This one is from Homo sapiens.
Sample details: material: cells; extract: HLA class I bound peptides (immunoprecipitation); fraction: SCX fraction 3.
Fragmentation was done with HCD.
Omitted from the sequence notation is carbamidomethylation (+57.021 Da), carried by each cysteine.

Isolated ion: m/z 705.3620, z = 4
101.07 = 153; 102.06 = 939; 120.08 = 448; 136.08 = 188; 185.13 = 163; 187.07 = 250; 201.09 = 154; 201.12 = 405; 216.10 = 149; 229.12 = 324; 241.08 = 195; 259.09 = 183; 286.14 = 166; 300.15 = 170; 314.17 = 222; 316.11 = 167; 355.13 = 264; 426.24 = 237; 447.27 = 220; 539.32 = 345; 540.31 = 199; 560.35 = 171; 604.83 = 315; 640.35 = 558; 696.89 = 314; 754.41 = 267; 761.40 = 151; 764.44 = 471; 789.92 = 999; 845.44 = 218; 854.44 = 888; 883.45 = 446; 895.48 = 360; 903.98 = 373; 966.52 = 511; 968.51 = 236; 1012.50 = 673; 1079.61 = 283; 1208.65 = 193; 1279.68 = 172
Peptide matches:
1. APGTVLSQEEVEGELAELAMGFLGSRK (0.95)
Modifications: none; Molecular formula: C122H200N32O42S; Theoretical neutral mass: 2817.4219 Da; Backbone bonds with an ion: 17 of 26; Neutral mass: 2817.419 Da
Fragment ions:
m/z 447.27: y4
m/z 560.35: y5
m/z 764.44: y7
m/z 895.48: y8
m/z 966.52: y9
m/z 1079.61: y10
m/z 1208.65: y11
m/z 604.83: y11^2
m/z 1279.68: y12
m/z 640.35: y12^2
m/z 696.89: y13^2
m/z 761.40: y14^2
m/z 789.92: y15^2
m/z 854.44: y16^2
m/z 903.98: y17^2
m/z 968.51: y18^2
m/z 426.24: b5
m/z 539.32: b6
m/z 754.41: b8
m/z 883.45: b9
m/z 1012.50: b10
m/z 845.44: y16-H2O^2
m/z 185.13: internal-LA
m/z 187.07: internal-EG
m/z 201.09: internal-AE
m/z 201.12: internal-TV
m/z 216.10: internal-SQ
m/z 229.12: internal-EV
m/z 241.08: internal-EE-H2O
m/z 259.09: internal-EE
m/z 286.14: internal-VEG
m/z 300.15: internal-GEL
m/z 314.17: internal-ELA
m/z 316.11: internal-EGE
m/z 101.07: immonium Q
m/z 102.06: immonium E
m/z 120.08: immonium F